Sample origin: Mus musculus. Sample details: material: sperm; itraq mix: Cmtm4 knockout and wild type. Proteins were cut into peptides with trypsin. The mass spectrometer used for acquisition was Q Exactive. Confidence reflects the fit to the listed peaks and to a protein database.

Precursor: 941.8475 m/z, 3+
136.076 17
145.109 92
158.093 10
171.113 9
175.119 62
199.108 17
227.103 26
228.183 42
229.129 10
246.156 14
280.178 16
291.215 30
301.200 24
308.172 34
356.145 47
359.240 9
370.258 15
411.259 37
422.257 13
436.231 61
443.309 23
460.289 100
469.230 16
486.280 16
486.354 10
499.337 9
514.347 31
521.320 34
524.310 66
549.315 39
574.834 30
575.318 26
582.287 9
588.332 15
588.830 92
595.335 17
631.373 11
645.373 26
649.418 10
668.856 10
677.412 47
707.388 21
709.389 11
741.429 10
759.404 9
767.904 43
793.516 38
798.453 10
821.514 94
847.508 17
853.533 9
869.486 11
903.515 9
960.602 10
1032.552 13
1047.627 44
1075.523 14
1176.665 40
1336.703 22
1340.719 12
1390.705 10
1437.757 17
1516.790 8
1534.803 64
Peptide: (itraq4)-YAGLK(itraq4)PEELPTC(cam)ESLK(itraq4)DTIAR
Assignment confidence: almost certain
Molecular formula: C116[13C]9H207N30[15N]3O38S; Theoretical neutral mass: 2822.5214 Da; Error: -0.2 ppm; Explained intensity: 74%; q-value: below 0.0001; Measured neutral mass: 2822.521 Da; Residues the ladder does not order: A2-G3, P6-E7, C12-S14
Peak labels:
136.08 → imm(Y)
145.11 → whole tag
158.09 → y1-NH3
171.11 → internal-GL
175.12 → y1
199.11 → internal-PT
227.10 → internal-PE
229.13 → y2-NH3
246.16 → y2
280.18 → a1
308.17 → b1
356.15 → internal-PEE
359.24 → y3
370.26 → internal-K(itraq4)P
411.26 → b5^2
436.23 → b3
443.31 → internal-GLK(itraq4)
460.29 → y4
469.23 → internal-PEEL
514.35 → internal-AGLK(itraq4)
521.32 → a4
524.31 → b7^2
549.32 → b4
575.32 → y5
588.83 → b8^2
645.37 → b9^2
668.86 → y10^2
759.40 → y12-NH3^2
767.90 → y12^2
793.52 → a5
821.51 → b5
847.51 → y6
960.60 → y7
1176.67 → b8
1336.70 → y10
1437.76 → y11
1516.79 → y12-H2O
1534.80 → y12